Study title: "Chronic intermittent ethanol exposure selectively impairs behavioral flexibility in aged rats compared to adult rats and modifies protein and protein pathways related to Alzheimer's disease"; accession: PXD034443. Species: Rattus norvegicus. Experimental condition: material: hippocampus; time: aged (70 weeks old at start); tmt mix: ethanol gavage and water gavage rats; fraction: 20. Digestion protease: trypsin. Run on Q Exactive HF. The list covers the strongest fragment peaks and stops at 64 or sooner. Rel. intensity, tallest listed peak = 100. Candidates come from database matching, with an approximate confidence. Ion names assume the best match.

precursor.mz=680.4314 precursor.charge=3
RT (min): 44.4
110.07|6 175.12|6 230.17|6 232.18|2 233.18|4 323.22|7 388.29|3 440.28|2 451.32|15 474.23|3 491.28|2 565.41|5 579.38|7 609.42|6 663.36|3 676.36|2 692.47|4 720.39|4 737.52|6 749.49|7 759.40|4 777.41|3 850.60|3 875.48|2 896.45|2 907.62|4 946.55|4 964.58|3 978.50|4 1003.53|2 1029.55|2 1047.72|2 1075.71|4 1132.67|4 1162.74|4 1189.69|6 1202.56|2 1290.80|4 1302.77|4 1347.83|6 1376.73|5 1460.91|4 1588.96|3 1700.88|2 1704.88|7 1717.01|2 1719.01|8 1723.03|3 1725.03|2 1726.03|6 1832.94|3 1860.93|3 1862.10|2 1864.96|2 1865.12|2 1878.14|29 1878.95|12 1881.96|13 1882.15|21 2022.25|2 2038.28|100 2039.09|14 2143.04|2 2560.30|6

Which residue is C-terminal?
It is lysine (K).

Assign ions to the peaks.
451.32  y1
579.38  y2
692.47  y3
749.49  y4
964.58  y6
1132.67  y8
1189.69  y9
1302.77  y10
737.52  b1
850.60  b2
907.62  b3
1075.71  b5
1162.74  b6
1290.80  b7
1347.83  b8
1460.91  b9
1588.96  b10
1047.72  a5

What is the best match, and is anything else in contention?
[TMTpro]-K[TMTpro]IGPASQGLQK[TMTpro] - very high